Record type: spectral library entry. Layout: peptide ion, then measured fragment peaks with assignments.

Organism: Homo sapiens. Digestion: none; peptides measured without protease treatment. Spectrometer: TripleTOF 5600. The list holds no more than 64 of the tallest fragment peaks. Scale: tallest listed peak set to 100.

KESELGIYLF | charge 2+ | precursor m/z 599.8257
84.085 / 8, 86.098 / 76 = Imm-L/I, 120.081 / 30 = Imm-F, 129.101 / 10, 136.075 / 43 = Imm-Y, 166.088 / 40 = y1, 201.088 / 5, 240.140 / 4 = b2-H2O, 249.162 / 27 = internal-IY-CO, 258.141 / 7 = b2
277.156 / 8 = internal-IY, 277.165 / 5, 279.173 / 29 = y2, 366.175 / 4, 369.184 / 5, 371.237 / 6, 387.207 / 4, 421.198 / 6, 428.255 / 6, 479.255 / 6
498.217 / 6, 515.297 / 4, 559.323 / 4, 583.344 / 5, 587.310 / 9 = b5, 626.310 / 5 = b6-H2O, 644.324 / 20 = b6, 644.339 / 13, 655.349 / 4, 712.383 / 4
721.407 / 4, 729.405 / 19, 729.426 / 10, 739.380 / 6, 739.399 / 8 = b7-H2O, 750.367 / 5, 757.413 / 76 = b7, 757.464 / 4, 825.474 / 6, 839.543 / 4
875.453 / 7, 875.481 / 5, 883.422 / 4, 892.465 / 19, 892.479 / 12 = a8, 902.441 / 6, 902.468 / 8 = b8-H2O, 920.479 / 100 = b8, 920.517 / 30, 1005.557 / 10
1033.511 / 4, 1033.552 / 26 = b9, 1033.572 / 14, 1051.440 / 4, 1069.503 / 5, 1085.539 / 5, 1180.530 / 8, 1180.557 / 4, 1198.420 / 4, 1198.526 / 5
1198.545 / 11, 1198.654 / 10, 1353.856 / 4, 1457.891 / 6
Confidence: 0.99

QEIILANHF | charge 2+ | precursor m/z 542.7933
86.100 / 26, 110.072 / 15 = Imm-H, 167.090 / 6, 195.077 / 5, 199.177 / 5, 199.185 / 5, 212.099 / 10, 212.106 / 12, 240.097 / 13 = b2-H2O, 240.105 / 9
303.142 / 24 = y2, 303.161 / 6, 323.149 / 7, 326.168 / 7, 353.184 / 24 = b3-H2O, 354.165 / 10 = b3-NH3, 354.174 / 7, 371.189 / 6 = b3, 400.161 / 6 = y3-NH3, 408.235 / 10
408.245 / 6, 417.185 / 13 = y3, 436.234 / 10, 438.275 / 6, 466.254 / 5, 466.270 / 11 = b4-H2O, 467.257 / 13, 471.186 / 8, 471.200 / 13 = y4-NH3, 479.194 / 8
481.159 / 5, 488.223 / 19 = y4, 488.234 / 13, 515.204 / 7, 515.210 / 9, 515.220 / 6, 515.229 / 6, 521.319 / 6, 525.270 / 19, 534.307 / 6
538.267 / 6, 549.317 / 6, 579.287 / 6, 579.340 / 8, 579.351 / 7 = b5-H2O, 601.289 / 19, 601.307 / 48 = y5, 601.331 / 11, 650.386 / 6 = b6-H2O, 651.344 / 6
651.358 / 5 = b6-NH3, 714.376 / 22, 714.400 / 28 = y6, 742.374 / 5, 763.305 / 5, 764.425 / 22 = b7-H2O, 765.268 / 5, 827.470 / 21 = y7, 877.497 / 12, 901.470 / 8 = b8-H2O
1049.577 / 14, 1066.570 / 100, 1066.637 / 6, 1084.513 / 15
Confidence: 0.99

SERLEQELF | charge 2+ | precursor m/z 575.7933
84.049 / 5, 86.100 / 21, 86.107 / 4, 120.083 / 14 = Imm-F, 166.087 / 11 = y1, 166.093 / 5, 189.090 / 3 = a2, 203.107 / 4, 258.105 / 3, 279.172 / 8 = y2
308.162 / 3 = b5++, 356.147 / 2, 372.187 / 6 = b6++, 373.181 / 4 = b3, 399.235 / 2 = internal-ERL, 419.189 / 2, 465.296 / 2, 469.256 / 2, 481.156 / 2, 486.262 / 2 = b4
486.275 / 5, 493.240 / 2, 493.257 / 5 = b8++, 528.283 / 2, 587.310 / 6 = a5, 587.326 / 4, 597.309 / 3 = b5-H2O, 613.270 / 2, 615.309 / 18 = b5, 615.335 / 3
632.325 / 4, 632.340 / 3, 656.337 / 2, 656.355 / 3, 689.354 / 2, 715.361 / 5, 715.384 / 5, 726.334 / 6 = b6-NH3, 743.344 / 7, 743.360 / 19 = b6
743.389 / 3, 744.373 / 2, 819.502 / 4, 827.396 / 5, 837.388 / 4, 844.412 / 32 = a7, 854.404 / 8 = b7-H2O, 854.414 / 4, 855.397 / 12 = b7-NH3, 872.364 / 2
872.405 / 100 = b7, 872.473 / 9, 873.429 / 8, 940.472 / 5, 957.467 / 2, 957.481 / 4, 957.504 / 13 = a8, 967.471 / 3 = b8-H2O, 968.468 / 5 = b8-NH3, 985.465 / 6
985.489 / 23 = b8, 985.525 / 4, 1150.616 / 3, 1150.704 / 3
Confidence: 0.99

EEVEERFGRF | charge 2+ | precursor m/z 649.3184
70.068 / 1, 84.084 / 1, 86.099 / 1, 129.105 / 2, 143.161 / 1, 203.105 / 1, 213.089 / 1, 226.156 / 1, 231.098 / 5 = a2, 241.081 / 3 = b2-H2O
259.094 / 4 = b2, 340.153 / 1 = b3-H2O, 341.695 / 1 = y5++, 379.209 / 2 = y3, 526.280 / 2 = y4, 664.351 / 2, 765.429 / 1, 776.371 / 2, 794.389 / 2, 811.425 / 4 = y6
892.467 / 2, 923.440 / 3 = y7-NH3, 1021.512 / 3, 1039.546 / 4 = y8, 1132.544 / 8 = b9, 1150.553 / 23, 1168.573 / 3 = y9, 1279.613 / 10, 1297.622 / 100 = p, 1297.793 / 1
1501.788 / 1, 1841.092 / 1, 1891.076 / 1, 1906.102 / 1, 2018.217 / 1
Confidence: 0.99

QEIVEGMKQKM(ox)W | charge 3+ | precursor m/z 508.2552
72.086 / 4, 84.046 / 7, 84.081 / 4 = Imm-K-NH3, 86.097 / 5 = Imm-L/I, 86.102 / 7, 159.093 / 5 = Imm-W, 185.163 / 4, 188.070 / 11, 195.077 / 5, 201.126 / 4
240.095 / 11 = b2-H2O, 257.165 / 7, 288.136 / 5, 353.181 / 6 = b3-H2O, 354.167 / 12 = b3-NH3, 425.241 / 8, 425.250 / 7, 430.725 / 4 = y7-CH4SO++, 452.255 / 6 = b4-H2O, 462.723 / 6 = y7++
479.200 / 4, 479.267 / 5, 480.914 / 22, 481.239 / 10, 486.243 / 9, 495.242 / 11, 544.785 / 9, 556.261 / 4, 601.329 / 4, 638.303 / 6
638.322 / 5 = b6-H2O, 660.826 / 3, 702.364 / 3, 719.354 / 3 = y5-NH3, 736.379 / 5 = y5, 769.344 / 4 = b7-H2O, 801.417 / 5, 849.419 / 5, 861.439 / 4, 924.407 / 8
924.453 / 4 = y7, 1015.499 / 26, 1015.585 / 18, 1035.541 / 11, 1053.492 / 32 = y8, 1116.554 / 5, 1152.545 / 53 = y9, 1153.614 / 5 = b10-H2O, 1161.598 / 5, 1212.363 / 4
1218.619 / 7, 1236.639 / 5, 1254.651 / 6 = b11-CH4SO, 1265.629 / 19 = y10, 1265.649 / 15, 1273.585 / 4, 1279.606 / 4, 1297.653 / 4, 1318.632 / 7 = b11, 1333.655 / 4
1504.718 / 100, 1504.762 / 52, 1504.839 / 12, 1783.741 / 6
Confidence: 0.98